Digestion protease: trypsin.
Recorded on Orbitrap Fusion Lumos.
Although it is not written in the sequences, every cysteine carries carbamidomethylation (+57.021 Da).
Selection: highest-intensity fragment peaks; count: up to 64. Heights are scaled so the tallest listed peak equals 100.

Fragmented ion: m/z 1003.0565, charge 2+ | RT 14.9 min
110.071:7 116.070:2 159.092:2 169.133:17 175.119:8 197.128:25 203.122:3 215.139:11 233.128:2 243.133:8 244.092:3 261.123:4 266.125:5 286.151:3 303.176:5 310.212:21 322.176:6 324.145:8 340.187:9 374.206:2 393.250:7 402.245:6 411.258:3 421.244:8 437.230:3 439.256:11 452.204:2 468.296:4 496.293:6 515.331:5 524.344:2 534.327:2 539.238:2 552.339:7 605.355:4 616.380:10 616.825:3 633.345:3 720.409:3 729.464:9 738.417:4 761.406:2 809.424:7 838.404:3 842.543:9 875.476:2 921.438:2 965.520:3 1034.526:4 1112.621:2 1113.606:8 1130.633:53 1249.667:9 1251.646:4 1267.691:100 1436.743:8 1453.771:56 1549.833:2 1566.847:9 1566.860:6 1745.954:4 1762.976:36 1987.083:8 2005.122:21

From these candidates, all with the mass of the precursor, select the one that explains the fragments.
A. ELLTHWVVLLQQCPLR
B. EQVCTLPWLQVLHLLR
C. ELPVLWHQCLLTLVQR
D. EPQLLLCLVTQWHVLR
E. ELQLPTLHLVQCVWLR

ELPVLWHQCLLTLVQR, candidate C. b and y ions with a match: 3 for A, 1 for B, 18 for C, 1 for D and 3 for E.

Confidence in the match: high
Peak labels:
mz,ion
175.119,y1
303.176,y2
402.245,y3
515.331,y4
616.380,y5
729.464,y6
842.543,y7
1130.633,y9
1267.691,y10
1453.771,y11
1566.860,y12
1762.976,y14
243.133,b2
340.187,b3
439.256,b4
552.339,b5
738.417,b6
875.476,b7
286.151,y2-NH3
1112.621,y9-H2O
1113.606,y9-NH3
1436.743,y11-NH3
1549.833,y12-NH3
1745.954,y14-NH3
322.176,b3-H2O
421.244,b4-H2O
534.327,b5-H2O
720.409,b6-H2O
215.139,a2
411.258,a4
524.344,a5
169.133,internal-PV-CO
197.128,internal-PV
266.125,internal-HQ
310.212,internal-LPV
324.145,internal-WH
437.230,internal-LWH
452.204,internal-WHQ
496.293,internal-PVLW
539.238,internal-HQCL
761.406,internal-PVLWHQ
110.071,Imm-H
159.092,Imm-W